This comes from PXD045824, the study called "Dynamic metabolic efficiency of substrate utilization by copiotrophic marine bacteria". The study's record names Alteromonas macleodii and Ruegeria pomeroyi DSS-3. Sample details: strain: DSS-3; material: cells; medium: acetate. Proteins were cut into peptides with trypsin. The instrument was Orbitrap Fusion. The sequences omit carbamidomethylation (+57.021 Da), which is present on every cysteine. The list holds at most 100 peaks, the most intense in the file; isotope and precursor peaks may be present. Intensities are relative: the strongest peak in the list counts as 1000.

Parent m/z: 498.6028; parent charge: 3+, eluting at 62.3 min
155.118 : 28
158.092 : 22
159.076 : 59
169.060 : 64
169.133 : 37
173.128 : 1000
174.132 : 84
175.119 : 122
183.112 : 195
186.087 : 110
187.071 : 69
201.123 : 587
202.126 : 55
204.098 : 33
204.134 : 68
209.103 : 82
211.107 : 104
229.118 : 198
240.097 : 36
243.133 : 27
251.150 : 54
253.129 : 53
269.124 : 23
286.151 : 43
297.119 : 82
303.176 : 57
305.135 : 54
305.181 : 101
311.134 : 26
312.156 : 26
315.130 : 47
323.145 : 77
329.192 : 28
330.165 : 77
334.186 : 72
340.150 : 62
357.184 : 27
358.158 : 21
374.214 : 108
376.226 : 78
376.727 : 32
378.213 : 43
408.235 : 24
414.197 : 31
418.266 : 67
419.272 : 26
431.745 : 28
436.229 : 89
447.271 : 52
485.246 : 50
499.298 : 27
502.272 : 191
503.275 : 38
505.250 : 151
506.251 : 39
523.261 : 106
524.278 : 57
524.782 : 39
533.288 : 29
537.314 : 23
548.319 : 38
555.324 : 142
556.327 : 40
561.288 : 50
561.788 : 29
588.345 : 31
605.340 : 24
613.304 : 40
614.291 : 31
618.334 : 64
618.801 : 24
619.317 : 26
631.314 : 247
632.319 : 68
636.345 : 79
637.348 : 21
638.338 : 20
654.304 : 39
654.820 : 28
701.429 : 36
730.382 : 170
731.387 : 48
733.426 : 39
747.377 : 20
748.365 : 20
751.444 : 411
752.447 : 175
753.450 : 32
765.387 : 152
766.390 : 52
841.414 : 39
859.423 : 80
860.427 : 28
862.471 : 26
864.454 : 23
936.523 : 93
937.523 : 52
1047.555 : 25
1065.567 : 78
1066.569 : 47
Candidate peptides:
1. TVEVEGQPVHLTGK (99%)
Modifications: none
Calculated mass: 1492.7886 Da
Explained intensity: 61%
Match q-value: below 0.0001
Protein: DNA-binding response regulator CtrA (ctrA, Q5LST7)
Residues: 140-153
Organism: Ruegeria pomeroyi
Annotated peaks: a2 = 173.128; b2 = 201.123; y7 = 751.444; int VE = 229.118; b2-H2O = 183.112; y7 isotope = 752.447; y5 = 555.324; int GQ = 186.087; int VE-H2O = 211.107; y3 = 305.181; y9 = 936.523; a2 isotope = 174.132; int EGQ-H2O = 297.119; y7(2+) = 376.226; y10 = 1065.567; b3 = 330.165; int PVH = 334.186; int EG = 187.071; y2 = 204.134; y4 = 418.266; int EG-H2O = 169.060; int EVE-H2O = 340.150; int TG = 159.076; y10-H2O(2+) = 524.278; b2 isotope = 202.126; int HL = 251.150; y9 isotope = 937.523; int PVHL = 447.271; int EGQ = 315.130; y10 isotope = 1066.569; y5 isotope = 556.327; y10-H2O(2+) isotope = 524.782; int PVHLT = 548.319; y7 2nd isotope = 753.450; y7(2+) isotope = 376.727; int VEGQ = 414.197; y10(2+) = 533.288; y8-NH3(2+) = 431.745; y8-NH3 = 862.471; b3-H2O = 312.156; y4 isotope = 419.272; y10-H2O = 1047.555; int PVHLTG = 605.340; y5-H2O = 537.314; int GQ-CO = 158.092; int EVE = 358.158; y12-H2O(2+) = 638.338
Probably co-isolated: HANLSLEVEQAQR [z=3] - y1 = 175.119; b2 = 209.103; y2 = 303.176; b3 = 323.145; y3 = 374.214; b4 = 436.229; y4 = 502.272; b5 = 523.261; y5 = 631.314; b6 = 636.345; y6 = 730.382; b7 = 765.387; y7 = 859.423; b8 = 864.454